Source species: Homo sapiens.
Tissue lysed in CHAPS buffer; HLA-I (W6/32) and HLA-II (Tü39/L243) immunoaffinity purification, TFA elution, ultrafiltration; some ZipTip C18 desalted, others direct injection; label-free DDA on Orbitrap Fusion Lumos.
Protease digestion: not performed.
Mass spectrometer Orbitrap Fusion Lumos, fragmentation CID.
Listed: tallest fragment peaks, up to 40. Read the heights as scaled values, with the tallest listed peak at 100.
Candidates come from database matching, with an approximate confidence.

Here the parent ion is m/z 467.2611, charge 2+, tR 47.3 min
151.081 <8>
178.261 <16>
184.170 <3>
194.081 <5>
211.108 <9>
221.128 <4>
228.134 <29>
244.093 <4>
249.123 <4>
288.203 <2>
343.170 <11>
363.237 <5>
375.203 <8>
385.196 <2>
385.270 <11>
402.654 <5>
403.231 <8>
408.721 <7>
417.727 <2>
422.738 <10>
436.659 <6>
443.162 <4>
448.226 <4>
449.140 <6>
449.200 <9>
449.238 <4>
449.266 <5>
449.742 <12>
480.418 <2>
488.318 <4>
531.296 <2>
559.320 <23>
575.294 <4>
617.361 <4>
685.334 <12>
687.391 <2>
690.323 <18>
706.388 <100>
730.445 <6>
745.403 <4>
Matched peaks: 706.39 = y6+, 228.13 = b2+, 559.32 = y5+, 211.11 = b2-NH3+, 403.23 = y3+, 375.20 = b3+, 408.72 = b7++, 417.73 = y7++, 531.30 = b5+, 687.39 = b6+
Best match: VQFGVREV
Confidence: near certain
Competing matches: none found
Calculated mass: 932.5080 Da; Precursor mass error: -0.3 ppm; Bond coverage: 6 of 7; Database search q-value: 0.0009; Species: Homo sapiens; Residues the ladder does not order: G4-V5